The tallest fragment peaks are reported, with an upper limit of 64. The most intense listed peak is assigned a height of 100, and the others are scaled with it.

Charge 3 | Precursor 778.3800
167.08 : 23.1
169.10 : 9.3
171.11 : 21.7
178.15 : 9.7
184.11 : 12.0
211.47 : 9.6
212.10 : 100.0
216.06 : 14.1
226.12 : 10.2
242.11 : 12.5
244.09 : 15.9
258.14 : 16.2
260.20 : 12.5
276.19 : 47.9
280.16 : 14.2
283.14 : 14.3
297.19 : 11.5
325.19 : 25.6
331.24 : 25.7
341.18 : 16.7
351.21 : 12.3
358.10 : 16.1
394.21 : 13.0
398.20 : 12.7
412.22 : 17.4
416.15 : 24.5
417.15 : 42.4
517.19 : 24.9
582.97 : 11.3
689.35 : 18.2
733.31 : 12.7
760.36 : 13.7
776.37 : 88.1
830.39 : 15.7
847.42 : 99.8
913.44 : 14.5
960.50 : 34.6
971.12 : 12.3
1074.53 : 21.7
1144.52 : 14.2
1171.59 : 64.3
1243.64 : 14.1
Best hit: GLSTAVGDEGGFAPNLASNEDALK
ID confidence: probable
Lower-ranked matches: nothing close
Modifications: none
Theoretical neutral mass: 2332.1183 Da
Intensity explained: 63%
Backbone bonds with an ion: 11 of 23
Measured neutral mass: 2332.118 Da
Peaks accounted for:
169.10 → internal AP
171.11 → b2
184.11 → internal PN-CO
212.10 → internal PN
244.09 → internal NE
258.14 → b3
260.20 → y2
283.14 → internal APN
325.19 → internal PNL
331.24 → y3
341.18 → b4-H2O
412.22 → b5-H2O
689.35 → y6
776.37 → y7
830.39 → b9
847.42 → y8
960.50 → y9
1074.53 → y10
1144.52 → b13-H2O
1171.59 → y11

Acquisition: Cleaved with trypsin. Fragmentation was carried out by HCD, with Q Exactive as the instrument.